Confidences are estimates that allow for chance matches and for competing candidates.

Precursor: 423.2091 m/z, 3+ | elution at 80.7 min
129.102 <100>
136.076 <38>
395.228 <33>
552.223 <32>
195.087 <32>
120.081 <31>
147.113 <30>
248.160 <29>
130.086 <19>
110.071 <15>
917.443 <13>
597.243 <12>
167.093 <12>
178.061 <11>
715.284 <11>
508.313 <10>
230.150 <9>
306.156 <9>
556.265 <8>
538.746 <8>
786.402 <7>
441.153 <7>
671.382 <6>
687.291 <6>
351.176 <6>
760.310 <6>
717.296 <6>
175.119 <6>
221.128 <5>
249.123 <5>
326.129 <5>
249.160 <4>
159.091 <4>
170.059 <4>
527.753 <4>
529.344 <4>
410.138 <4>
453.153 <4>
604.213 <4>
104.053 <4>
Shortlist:
- [+57.0215]-VGHMDYLFTK (80%)
- VGH[+57.0215]MDYLFTK (10%)
Positional isomers that this scan does not fully resolve.
Species: Mus musculus; Precursor neutral mass: 1266.605 Da
Explained peaks for the first candidate: y1 147.11; y2 248.16; y3 395.23; y4 508.31; y6 786.40; y7 917.44; y8²⁺ 527.75; y9²⁺ 556.27; b3 351.18; b5 597.24; b6 760.31; y1-NH3 130.09; y2-H2O 230.15; a1 129.10; internal-GH-CO 167.09; internal-GH 195.09; internal-FT-CO 221.13; internal-FT 249.12; internal-GHM 326.13; internal-MDY 410.14; internal-GHMD 441.15; immonium M 104.05; immonium H 110.07; immonium F 120.08; immonium Y 136.08

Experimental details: Species sampled: Mus musculus. Sample conditions: genotype: wild type; material: bladder; extract: integral membrane fraction (carbonate-extracted); time: adult. Enzyme used for proteolysis: trypsin.